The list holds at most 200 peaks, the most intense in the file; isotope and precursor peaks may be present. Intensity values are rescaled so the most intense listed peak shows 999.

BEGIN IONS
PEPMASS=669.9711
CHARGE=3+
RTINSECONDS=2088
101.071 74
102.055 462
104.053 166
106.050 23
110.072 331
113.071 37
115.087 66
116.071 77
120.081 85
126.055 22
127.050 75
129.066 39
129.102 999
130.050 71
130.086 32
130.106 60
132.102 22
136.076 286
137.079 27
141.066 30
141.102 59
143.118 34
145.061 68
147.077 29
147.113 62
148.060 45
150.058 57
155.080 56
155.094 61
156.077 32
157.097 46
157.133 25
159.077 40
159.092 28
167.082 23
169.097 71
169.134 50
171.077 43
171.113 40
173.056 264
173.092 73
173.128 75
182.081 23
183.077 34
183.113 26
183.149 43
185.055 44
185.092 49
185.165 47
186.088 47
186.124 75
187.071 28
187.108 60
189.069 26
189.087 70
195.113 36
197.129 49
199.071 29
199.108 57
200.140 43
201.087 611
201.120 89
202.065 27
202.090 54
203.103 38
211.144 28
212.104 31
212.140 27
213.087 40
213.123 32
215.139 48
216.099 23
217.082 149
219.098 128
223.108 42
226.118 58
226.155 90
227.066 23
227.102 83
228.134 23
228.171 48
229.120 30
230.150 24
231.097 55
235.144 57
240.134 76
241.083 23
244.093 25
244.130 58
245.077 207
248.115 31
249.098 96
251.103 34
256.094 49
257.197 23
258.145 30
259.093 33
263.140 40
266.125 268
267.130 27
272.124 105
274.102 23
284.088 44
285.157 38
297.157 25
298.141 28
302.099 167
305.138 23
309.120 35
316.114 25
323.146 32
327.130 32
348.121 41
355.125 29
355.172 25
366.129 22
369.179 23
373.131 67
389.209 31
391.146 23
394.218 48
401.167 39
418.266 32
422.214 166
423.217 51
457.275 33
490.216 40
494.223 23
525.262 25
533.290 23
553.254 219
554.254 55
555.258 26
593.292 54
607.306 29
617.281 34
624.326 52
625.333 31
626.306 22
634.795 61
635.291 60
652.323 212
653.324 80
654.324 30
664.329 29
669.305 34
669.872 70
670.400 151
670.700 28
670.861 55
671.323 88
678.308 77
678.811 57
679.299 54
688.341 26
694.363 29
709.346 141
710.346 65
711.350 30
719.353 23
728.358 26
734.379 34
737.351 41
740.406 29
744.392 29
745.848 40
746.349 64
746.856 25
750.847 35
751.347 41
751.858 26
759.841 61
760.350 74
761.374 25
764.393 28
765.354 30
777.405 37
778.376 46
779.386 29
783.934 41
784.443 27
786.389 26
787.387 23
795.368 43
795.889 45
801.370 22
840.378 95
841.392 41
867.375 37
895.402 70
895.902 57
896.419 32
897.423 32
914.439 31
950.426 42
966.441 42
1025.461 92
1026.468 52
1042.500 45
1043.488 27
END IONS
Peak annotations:
immonium Q	101.071
immonium E	102.055
immonium M	104.053
immonium H	110.072
immonium Y	136.076
immonium Y M+1	137.079
y2-H2O+	201.087
y2-H2O+ M+1	202.090
y2+	219.098
b2-H2O+	248.115
b2-NH3+	249.098
b2+	266.125
b2+ M+1	267.130
int(VGD)	272.124
int(GDE-H2O)	284.088
int(QGV)	285.157
int(GDE)	302.099
b3-H2O+	305.138
y3-H2O+	316.114
b3+	323.146
int(DSY-H2O)	348.121
b7++	355.172
int(DSY)	366.129
y4-H2O+	373.131
y4+	391.146
a4+	394.218
int(VGDE)	401.167
b4+	422.214
b4+ M+1	423.217
y5+	490.216
int(KDSY)	494.223
a5+	525.262
b5+	553.254
b5+ M+1	554.254
b5+ M+2	555.258
a6+	624.326
a6+ M+1	625.333
b12++	634.795
b6+	652.323
b6+ M+1	653.324
b6+ M+2	654.324
b13++	678.308
b13++ M+1	678.811
b7+	709.346
b7+ M+1	710.346
b7+ M+2	711.350
b14-H2O++	750.847
b14-H2O++ M+1	751.347
b14++	759.841
b8+	840.378
b17++	895.402
b17++ M+1	895.902
b10+	1025.461
b10+ M+1	1026.468
Match: HQGVMVGMGQKDSYVGDEA (very strong)
Modified residues: none
Chemical formula: C83H130N24O30S2
Bonds covered: 13 of 18
Precursor neutral mass: 2006.891 Da

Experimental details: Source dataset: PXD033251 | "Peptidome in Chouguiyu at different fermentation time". The material is from Siniperca chuatsi. Fish homogenised in 0.01 M HCl, ethanol precipitation of protein, desalting, lyophilisation, Oasis HLB and MCX cleanup; Easy-nLC 1200 C18 90 min gradient, Q Exactive HF-X positive mode, m/z 350-1500, data-dependent top-20 MS/MS. The sample: material: fermented fish (Chouguiyu); treatment: spontaneous fermentation; time: 8 days fermentation; extract: peptide extract (0.01 M HCl, ethanol deproteinised). These peptides were analyzed without prior protease digestion. Fragmentation type: HCD.